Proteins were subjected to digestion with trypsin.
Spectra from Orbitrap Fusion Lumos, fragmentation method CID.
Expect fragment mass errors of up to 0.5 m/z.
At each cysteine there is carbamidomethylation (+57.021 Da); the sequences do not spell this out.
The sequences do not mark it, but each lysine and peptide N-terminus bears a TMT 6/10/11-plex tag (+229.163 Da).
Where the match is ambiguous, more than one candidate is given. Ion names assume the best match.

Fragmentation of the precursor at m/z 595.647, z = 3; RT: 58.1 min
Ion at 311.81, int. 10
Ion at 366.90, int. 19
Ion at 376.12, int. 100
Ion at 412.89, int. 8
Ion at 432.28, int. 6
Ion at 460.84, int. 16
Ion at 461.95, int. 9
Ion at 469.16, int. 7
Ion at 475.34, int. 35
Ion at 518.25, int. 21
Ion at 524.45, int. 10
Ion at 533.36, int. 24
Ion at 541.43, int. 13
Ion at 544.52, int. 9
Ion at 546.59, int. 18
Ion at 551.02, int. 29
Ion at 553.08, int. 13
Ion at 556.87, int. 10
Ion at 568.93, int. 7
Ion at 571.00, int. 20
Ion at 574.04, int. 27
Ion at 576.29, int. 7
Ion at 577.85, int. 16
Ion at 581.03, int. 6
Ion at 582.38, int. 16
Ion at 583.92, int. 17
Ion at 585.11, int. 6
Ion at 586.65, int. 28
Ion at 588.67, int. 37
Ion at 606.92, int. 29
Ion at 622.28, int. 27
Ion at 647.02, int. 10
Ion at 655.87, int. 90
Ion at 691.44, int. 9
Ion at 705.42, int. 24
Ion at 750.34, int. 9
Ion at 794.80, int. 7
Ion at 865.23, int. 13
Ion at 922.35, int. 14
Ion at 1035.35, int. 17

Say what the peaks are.
376.12: y1 +K; 475.34: y2 +V; 622.28: y3 +M[+15.9949]; 311.81: y3++; 750.34: y4 +Q; 432.28: y5++ +L; 460.84: y6++ +G; 574.04: y8++ +PE; 865.23: b5; 922.35: b6 +G; 1035.35: b7 +L; 518.25: b7++; 582.38: b8++ +Q; 655.87: b9++ +M[+15.9949]; 705.42: b10++ +V; 412.89: b6-H3PO4++; 469.16: b7-H3PO4++; 533.36: b8-H3PO4++; 606.92: b9-H3PO4++

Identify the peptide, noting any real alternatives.
1. EVT[+79.9663]PEGLQM[+15.9949]VK 0.99

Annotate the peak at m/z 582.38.
The identity of the m/z 582.38 peak is b8++: the first 8 residues (EVTPEGLQ), charge 2+.

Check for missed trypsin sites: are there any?
Zero missed sites.

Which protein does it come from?
Bifunctional phosphoribosylaminoimidazole carboxylase/phosphoribosylaminoimidazole succinocarboxamide synthetase (PAICS, P22234), residues 236 to 246.

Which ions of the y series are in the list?
y1, y2, y3, y4, y5, y6 and y8.